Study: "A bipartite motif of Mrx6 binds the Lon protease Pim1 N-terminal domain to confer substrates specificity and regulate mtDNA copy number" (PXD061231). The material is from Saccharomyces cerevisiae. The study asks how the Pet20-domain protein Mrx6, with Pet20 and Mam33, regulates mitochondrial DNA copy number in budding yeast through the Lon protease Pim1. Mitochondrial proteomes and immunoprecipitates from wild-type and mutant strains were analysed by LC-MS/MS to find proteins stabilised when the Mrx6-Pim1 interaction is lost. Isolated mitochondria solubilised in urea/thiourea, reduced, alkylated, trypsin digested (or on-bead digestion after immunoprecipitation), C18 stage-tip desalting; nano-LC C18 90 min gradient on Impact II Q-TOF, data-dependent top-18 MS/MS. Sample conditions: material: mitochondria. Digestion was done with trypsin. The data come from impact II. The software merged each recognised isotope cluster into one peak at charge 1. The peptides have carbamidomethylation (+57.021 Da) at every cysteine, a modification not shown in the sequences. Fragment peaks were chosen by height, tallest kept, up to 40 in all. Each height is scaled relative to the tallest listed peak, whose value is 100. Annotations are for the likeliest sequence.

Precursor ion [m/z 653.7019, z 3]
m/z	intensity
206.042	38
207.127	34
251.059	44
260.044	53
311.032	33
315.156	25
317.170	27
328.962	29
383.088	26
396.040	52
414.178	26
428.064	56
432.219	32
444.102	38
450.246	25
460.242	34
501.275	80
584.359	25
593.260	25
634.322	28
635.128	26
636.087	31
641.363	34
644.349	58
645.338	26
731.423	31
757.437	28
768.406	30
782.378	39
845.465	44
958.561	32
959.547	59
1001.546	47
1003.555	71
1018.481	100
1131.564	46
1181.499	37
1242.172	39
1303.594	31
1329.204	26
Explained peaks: 501.28 y9 2+ | 584.36 b5 | 644.35 y6 | 731.42 b6 | 757.44 y7 | 845.47 b7 | 958.56 b8 | 1001.55 y9
Interpretation: RLVNTFNLPFLPTPMAK, probable
Formula: C92H147N23O22S
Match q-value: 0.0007
Protein match: 2-hydroxyacyl-CoA lyase (PXP1, P39994)
Species: Saccharomyces cerevisiae
Observed mass: 1958.084 Da
Order taken from the database: R1-T5, P9-F10, P12-K17